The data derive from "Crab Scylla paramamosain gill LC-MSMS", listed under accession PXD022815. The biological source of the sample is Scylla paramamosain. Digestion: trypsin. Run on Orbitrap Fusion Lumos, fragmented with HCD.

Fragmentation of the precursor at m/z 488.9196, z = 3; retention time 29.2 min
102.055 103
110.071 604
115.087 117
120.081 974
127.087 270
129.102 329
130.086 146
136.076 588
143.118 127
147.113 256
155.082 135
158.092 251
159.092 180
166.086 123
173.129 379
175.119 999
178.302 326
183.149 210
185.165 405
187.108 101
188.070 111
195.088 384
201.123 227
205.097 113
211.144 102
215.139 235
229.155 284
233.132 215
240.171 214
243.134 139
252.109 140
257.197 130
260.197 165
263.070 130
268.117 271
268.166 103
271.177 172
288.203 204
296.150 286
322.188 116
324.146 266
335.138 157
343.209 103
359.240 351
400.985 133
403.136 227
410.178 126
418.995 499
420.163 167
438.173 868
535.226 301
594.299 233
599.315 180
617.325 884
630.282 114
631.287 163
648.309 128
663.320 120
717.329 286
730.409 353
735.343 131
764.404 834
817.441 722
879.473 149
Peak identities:
175.119	y1 +R
288.203	y2 +L
359.240	y3 +A
617.325	y5 +EE
730.409	y6 +L
817.441	y7 +S
195.088	b2 +GH
252.109	b3 +G
438.173	b5 +GE
535.226	b6 +P
268.117	b6++
648.309	b7 +L
735.343	b8 +S
158.092	y1-NH3
271.177	y2-NH3
599.315	y5-H2O
420.163	b5-H2O
717.329	b8-H2O
410.178	a5
173.129	int(LS-CO)
183.149	int(PL-CO)
201.123	int(LS)
211.144	int(PL)
215.139	int(LE-CO)
243.134	int(LE)
102.055	imm. E
110.071	imm. H
Proposed sequence: GHGGEPLSLEEALR
Estimated confidence: 0.99
Elemental formula: C62H101N19O22; Intensity explained: 50%; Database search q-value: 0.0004; Stretches of unproven order: G1-H2, G4-E5